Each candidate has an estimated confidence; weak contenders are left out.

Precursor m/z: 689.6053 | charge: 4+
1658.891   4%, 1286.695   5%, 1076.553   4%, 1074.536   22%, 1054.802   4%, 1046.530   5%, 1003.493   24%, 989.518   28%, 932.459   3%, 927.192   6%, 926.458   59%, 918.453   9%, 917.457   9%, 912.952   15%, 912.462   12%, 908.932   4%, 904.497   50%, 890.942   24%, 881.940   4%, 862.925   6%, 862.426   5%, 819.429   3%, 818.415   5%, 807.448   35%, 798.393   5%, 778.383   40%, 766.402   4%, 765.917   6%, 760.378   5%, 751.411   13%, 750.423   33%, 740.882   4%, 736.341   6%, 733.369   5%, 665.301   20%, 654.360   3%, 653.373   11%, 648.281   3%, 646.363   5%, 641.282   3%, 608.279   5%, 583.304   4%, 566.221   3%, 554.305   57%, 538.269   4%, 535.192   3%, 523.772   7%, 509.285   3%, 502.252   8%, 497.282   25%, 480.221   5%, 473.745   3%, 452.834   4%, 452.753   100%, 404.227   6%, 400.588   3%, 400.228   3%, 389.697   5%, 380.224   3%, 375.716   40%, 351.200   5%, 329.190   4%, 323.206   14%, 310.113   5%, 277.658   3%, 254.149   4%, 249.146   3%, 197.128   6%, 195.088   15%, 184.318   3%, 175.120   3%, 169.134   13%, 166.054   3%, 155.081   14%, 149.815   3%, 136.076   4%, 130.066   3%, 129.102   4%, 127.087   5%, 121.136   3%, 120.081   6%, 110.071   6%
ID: GHN(+0.98)GLQGLPGLAGLHGDQGAPGPVGPAGPR - very high
Modified residues: deamidation on N3
Calculated monoisotopic mass: 2754.3950 Da
Backbone bonds with an ion: 21 of 29
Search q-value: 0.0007
Protein: Collagen alpha-2(I) chain (Col1a2, P02466)
Measured neutral mass: 2754.392 Da
What each peak is: 175.120 y1, 329.190 y3, 400.228 y4, 497.282 y5, 249.146 y5++, 554.305 y6, 277.658 y6++, 653.373 y7, 750.423 y8, 375.716 y8++, 807.448 y9, 404.227 y9++, 904.497 y10, 452.753 y10++, 989.518 y22++, 195.088 b2, 310.113 b3, 480.221 b5, 608.279 b6, 665.301 b7, 778.383 b8, 389.697 b8++, 932.459 b10, 1286.695 b14, 740.882 b16++, 798.393 b17++, 862.426 b18++, 890.942 b19++, 926.458 b20++, 1003.493 b22++, 648.281 b7-NH3, 760.378 b8-H2O, 881.940 b19-H2O++, 917.457 b20-H2O++, 127.087 int(PG-CO), 155.081 int(PG), 169.134 int(PV-CO), 197.128 int(PV), 254.149 int(GPV), 351.200 int(PGPV), 110.071 H immonium, 862.925 b18++ isotope

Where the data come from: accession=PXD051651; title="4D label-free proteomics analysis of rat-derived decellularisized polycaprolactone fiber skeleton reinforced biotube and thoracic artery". Biological source: Rattus norvegicus. The study profiles the proteins in two decellularized rat-derived scaffolds to judge their capacity to induce vascular regeneration as vascular grafts. It compares a decellularized polycaprolactone fiber skeleton reinforced biotube with decellularized thoracic artery using label-free proteomics. Recorded for this sample: material: decellularized polycaprolactone fiber reinforced biotube. Digestion was done with trypsin. Setup: Orbitrap Fusion, HCD.